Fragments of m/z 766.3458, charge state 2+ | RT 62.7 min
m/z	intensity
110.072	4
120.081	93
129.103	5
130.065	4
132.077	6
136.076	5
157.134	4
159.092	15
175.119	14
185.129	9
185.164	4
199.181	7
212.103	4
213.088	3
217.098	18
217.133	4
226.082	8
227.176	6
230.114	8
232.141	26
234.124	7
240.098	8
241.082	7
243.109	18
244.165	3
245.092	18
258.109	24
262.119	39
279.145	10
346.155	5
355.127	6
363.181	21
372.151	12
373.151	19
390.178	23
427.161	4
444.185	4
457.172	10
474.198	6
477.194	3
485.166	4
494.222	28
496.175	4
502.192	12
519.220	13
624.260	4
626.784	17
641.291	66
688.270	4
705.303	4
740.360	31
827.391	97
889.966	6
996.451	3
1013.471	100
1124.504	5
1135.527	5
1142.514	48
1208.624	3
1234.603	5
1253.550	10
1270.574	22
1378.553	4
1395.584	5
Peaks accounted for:
120.081: F immonium
159.092: W immonium
175.119: y1+
230.114: int(QE-CO)
232.141: y2+
234.124: a2+
240.098: int(QE-H2O)
243.109: int(NQ)
245.092: b2-NH3+
258.109: int(QE)
262.119: b2+
346.155: y3-NH3+
363.181: y3+
372.151: int(NQE)
373.151: b3-NH3+
390.178: b3+
444.185: int(QEW)
477.194: y4-NH3+
494.222: y4+
502.192: b4-NH3+
519.220: b4+
624.260: y5-NH3+
626.784: y10-H2O++
641.291: y5+
688.270: b5-NH3+
705.303: b5+
740.360: y6+
827.391: y7+
996.451: y8-NH3+
1013.471: y8+
1124.504: y9-H2O+
1142.514: y9+
1253.550: y10-NH3+
1270.574: y10+
Assignment: FNQEWSVFMMGR
Posterior probability: 99%
Other possibilities: none in contention
PTMs: none
Chemical formula: C69H98N18O18S2
Theoretical neutral mass: 1530.6748 Da
Precursor mass error: +1.5 ppm
Intensity explained: 82%
Species: Photorhabdus laumondii
Order not fixed by the main ion series: F1-N2

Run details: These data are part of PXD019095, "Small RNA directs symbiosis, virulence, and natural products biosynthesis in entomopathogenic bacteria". Material from Photorhabdus laumondii was analysed. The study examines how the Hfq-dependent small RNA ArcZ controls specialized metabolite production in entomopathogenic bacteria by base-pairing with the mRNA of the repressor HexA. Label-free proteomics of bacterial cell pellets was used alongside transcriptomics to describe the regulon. Proteins were proteolysed with trypsin. Analysis was carried out on Q Exactive.